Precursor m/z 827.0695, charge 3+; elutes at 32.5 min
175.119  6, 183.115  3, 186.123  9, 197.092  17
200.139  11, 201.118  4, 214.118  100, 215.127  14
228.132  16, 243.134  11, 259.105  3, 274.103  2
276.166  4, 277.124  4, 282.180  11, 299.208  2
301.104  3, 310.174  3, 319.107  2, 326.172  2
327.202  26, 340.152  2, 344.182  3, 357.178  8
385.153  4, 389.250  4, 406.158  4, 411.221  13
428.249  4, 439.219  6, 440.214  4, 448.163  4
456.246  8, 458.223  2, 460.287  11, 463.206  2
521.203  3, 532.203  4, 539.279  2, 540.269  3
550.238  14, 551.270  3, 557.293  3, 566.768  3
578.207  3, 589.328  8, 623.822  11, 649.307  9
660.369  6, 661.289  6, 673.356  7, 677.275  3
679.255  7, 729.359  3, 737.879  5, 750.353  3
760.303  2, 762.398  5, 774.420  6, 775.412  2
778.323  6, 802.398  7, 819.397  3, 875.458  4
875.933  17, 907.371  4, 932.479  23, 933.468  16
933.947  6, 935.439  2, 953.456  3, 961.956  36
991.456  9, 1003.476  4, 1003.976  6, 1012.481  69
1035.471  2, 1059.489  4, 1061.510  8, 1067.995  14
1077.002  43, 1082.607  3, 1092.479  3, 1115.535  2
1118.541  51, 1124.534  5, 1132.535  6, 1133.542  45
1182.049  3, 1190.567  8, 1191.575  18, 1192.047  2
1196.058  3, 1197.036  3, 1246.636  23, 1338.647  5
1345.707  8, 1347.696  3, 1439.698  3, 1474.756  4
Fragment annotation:
y1: 175.119
a2: 186.123
b2-NH3: 197.092
internal-NL-CO: 200.139
b2: 214.118
internal-NL: 228.132
internal-LE: 243.134
internal-TGD: 274.103
y2: 276.166
a3: 299.208
b3-NH3: 310.174
internal-LET-H2O: 326.172
b3: 327.202
internal-LET: 344.182
internal-NLE: 357.178
y3: 389.250
internal-FEE: 406.158
a4: 428.249
b4-NH3: 439.219
b4: 456.246
internal-NLET: 458.223
y4: 460.287
b5-H2O: 539.279
b5-NH3: 540.269
b5: 557.293
y5: 589.328
y12++: 623.822
y6: 660.369
y13++: 673.356
y14-NH3++: 729.359
y14++: 737.879
y15++: 802.398
y8: 875.458
y16++: 875.933
y9: 932.479
y18++: 961.956
y19-H2O++: 1003.476
y19-NH3++: 1003.976
y19++: 1012.481
y20-H2O++: 1067.995
y20++: 1077.002
y11: 1118.541
y21-H2O++: 1124.534
y21++: 1133.542
y22-NH3++: 1182.049
y22++: 1190.567
y12: 1246.636
y13: 1345.707
y14: 1474.756
Proposed peptide: VNLETGDFEEVKGEGTNAEALTR
ID confidence: 99%
Precursor mass error: -0.3 ppm
Explained intensity: 72%
Cleavages seen: 19 of 22
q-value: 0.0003
Observed mass: 2478.187 Da

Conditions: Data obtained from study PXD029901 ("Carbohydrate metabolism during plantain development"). The sample was sourced from Musa AAB Group. Sample details: material: fruit pulp; extract: phenol extraction, ammonium acetate precipitation, tryptic digest. Enzyme used for proteolysis: trypsin. Source instrument: Q Exactive.